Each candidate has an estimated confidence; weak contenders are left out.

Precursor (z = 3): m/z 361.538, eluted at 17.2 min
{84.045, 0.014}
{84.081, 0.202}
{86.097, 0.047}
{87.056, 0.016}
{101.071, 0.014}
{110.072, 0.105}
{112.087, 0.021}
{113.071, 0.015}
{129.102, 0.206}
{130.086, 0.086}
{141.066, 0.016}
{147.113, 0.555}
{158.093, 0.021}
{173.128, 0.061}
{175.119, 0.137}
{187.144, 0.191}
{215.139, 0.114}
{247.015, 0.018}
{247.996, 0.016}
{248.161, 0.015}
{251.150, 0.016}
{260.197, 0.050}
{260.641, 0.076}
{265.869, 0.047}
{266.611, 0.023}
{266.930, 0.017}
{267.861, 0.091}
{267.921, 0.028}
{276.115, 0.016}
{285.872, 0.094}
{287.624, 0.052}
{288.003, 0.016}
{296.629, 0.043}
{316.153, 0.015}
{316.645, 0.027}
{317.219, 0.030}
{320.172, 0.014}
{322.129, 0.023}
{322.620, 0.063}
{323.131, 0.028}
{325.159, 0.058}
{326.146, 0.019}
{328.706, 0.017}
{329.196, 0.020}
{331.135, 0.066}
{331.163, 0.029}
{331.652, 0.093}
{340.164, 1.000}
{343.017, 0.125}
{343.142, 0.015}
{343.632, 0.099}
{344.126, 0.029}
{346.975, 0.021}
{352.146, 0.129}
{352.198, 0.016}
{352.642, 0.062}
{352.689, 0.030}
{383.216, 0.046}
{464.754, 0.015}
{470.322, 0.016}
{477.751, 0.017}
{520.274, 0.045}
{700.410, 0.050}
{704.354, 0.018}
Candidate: unidentified
Neutral mass: 1081.592 Da

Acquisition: Sample organism: Homo sapiens. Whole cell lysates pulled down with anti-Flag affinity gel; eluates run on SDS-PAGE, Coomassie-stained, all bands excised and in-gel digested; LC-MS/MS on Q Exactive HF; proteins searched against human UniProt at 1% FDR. Proteolysis was carried out with trypsin. Instrument: Q Exactive HF; fragmentation: HCD.